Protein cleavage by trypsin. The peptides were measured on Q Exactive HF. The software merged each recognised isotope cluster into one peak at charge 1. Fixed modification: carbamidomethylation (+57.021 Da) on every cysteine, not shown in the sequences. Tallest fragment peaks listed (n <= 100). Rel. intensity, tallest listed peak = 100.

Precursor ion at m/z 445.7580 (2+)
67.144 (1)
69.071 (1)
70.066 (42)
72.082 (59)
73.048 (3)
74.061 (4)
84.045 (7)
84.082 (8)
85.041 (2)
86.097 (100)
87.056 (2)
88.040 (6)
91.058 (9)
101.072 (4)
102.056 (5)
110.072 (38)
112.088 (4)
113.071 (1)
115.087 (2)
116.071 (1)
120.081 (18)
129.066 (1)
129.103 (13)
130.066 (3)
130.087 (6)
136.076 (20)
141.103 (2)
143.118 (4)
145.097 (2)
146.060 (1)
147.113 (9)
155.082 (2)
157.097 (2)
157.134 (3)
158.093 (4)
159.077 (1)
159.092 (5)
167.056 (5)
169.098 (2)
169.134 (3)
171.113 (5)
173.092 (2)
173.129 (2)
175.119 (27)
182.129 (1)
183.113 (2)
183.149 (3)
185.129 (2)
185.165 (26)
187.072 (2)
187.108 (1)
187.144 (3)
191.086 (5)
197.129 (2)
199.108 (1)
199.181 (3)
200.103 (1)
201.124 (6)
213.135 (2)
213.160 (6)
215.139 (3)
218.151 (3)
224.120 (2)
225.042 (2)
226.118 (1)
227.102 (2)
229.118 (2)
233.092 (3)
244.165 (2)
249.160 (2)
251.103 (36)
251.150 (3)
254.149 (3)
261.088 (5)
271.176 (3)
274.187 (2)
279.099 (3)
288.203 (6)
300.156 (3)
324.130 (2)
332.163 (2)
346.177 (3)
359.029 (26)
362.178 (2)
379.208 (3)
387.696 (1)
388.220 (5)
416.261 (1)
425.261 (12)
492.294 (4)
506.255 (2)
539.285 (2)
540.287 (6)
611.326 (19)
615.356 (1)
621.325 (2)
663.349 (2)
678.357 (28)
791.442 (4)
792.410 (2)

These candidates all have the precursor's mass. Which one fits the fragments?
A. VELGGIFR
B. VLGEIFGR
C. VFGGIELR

Candidate B.

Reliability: 98%
Fragment assignments: {"72.082": "immonium V", "84.045": "immonium E-H2O", "86.097": "immonium L/I", "102.056": "immonium E", "112.088": "immonium R-NH3", "120.081": "immonium F", "158.093": "y1-NH3", "175.119": "y1", "185.165": "a2", "213.160": "b2", "300.156": "internal-LGE", "379.208": "y3", "492.294": "y4", "678.357": "y6", "791.442": "y7"}